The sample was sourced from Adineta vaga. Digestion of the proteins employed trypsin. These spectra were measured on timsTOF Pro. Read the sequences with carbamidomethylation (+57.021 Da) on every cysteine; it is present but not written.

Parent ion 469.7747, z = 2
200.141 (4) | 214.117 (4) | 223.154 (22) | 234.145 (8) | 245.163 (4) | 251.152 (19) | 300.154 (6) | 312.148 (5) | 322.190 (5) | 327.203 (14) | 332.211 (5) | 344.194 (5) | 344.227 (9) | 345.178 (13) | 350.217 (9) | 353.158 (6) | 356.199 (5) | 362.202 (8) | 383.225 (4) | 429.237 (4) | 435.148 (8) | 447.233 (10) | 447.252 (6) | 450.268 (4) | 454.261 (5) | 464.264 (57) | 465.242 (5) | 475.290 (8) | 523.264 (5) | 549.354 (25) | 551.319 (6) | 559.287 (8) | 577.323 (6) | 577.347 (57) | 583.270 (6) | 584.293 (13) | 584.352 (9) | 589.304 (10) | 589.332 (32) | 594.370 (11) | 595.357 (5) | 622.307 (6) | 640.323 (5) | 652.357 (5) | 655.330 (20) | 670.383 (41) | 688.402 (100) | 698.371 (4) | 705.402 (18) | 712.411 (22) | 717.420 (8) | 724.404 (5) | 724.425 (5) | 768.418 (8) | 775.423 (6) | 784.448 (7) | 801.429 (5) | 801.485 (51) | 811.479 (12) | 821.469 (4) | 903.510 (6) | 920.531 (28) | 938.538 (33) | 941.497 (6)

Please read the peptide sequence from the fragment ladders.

Neutral mass 937.535 Da (precursor m/z 469.7747, 2+).

The y ions, taken from the C-terminus, build up from water plus a proton (19.018):
y2 234.145: +215.127 = a gap that may be K + S (this step gives no order)
y3 362.202: +128.057 = Q
y4 475.290: +113.088 = L/I
y5 589.332: +114.042 = N
y6 688.402: +99.070 = V
y7 801.485: +113.083 = L/I
From the final y ion to the full peptide (MH+): 137.06 = H

b series read N-terminus first; origin at a proton (1.007):
b2 251.152: +250.145 = a gap that may be H + L/I (this step gives no order)
b3 350.217: +99.065 = V
b4 464.264: +114.047 = N
b5 577.347: +113.083 = L/I
b6 705.402: +128.055 = Q
Step from the last b ion to MH+ less water: 215.13 = a gap that may be K + S (this step gives no order)

Putting the steps together: HLVNLQ[215.127]. This is not a full sequence. Any L could be I.

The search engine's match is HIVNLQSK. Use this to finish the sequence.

215.127: SK, 215.127 by calculation
The whole peptide comes to 937.535 Da, against 937.535 measured.

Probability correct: 99%
Peaks accounted for:
m/z 234.145: y2
m/z 362.202: y3
m/z 475.290: y4
m/z 589.332: y5
m/z 688.402: y6
m/z 801.485: y7
m/z 251.152: b2
m/z 350.217: b3
m/z 464.264: b4
m/z 577.347: b5
m/z 705.402: b6
m/z 344.194: y3-H2O
m/z 345.178: y3-NH3
m/z 670.383: y6-H2O
m/z 784.448: y7-NH3
m/z 332.211: b3-H2O
m/z 447.233: b4-NH3
m/z 775.423: b7-NH3
m/z 223.154: a2
m/z 549.354: a5
m/z 938.538: precursor
m/z 327.203: internal-IVN